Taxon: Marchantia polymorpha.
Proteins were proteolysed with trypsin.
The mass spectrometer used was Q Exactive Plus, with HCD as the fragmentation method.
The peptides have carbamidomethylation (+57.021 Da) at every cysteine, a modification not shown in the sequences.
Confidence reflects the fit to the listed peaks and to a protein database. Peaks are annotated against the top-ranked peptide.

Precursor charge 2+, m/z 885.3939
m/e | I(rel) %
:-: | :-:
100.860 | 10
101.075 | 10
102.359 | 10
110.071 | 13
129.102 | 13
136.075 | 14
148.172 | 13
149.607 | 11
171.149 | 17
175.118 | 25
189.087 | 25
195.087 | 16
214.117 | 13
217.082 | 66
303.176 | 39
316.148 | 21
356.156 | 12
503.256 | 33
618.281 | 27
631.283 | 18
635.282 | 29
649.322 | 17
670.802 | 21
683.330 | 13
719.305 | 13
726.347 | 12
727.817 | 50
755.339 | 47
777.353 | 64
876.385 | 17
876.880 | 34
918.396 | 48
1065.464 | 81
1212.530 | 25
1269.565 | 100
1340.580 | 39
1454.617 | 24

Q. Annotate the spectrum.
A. 175.12 [y1+] | 303.18 [y2+] | 503.26 [y4+] | 618.28 [y5+] | 755.34 [y6+] | 918.40 [y7+] | 1065.46 [y8+] | 1212.53 [y9+] | 1269.57 [y10+] | 635.28 [y10++] | 1340.58 [y11+] | 670.80 [y11++] | 1454.62 [y12+] | 727.82 [y12++] | 777.35 [y13++] | 217.08 [b2+] | 316.15 [b3+] | 719.31 [y12-NH3++] | 189.09 [a2+] | 876.39 [parent-H2O++] | 876.88 [parent-NH3++] | 214.12 [int(VN)] | 110.07 [imm(H)] | 136.08 [imm(Y)]

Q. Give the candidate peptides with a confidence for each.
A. SEVNAGFFYHDAEQR
Conf.: 99%
Close rivals: -

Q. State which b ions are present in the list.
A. b2 and b3.

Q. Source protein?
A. T-complex protein 1 subunit zeta (AXG93_777s1070, A0A176VNV5), residues 313 to 327.

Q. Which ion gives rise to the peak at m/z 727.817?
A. m/z 727.817 = y12++; the last 12 residues (NAGFFYHDAEQR), charge 2+.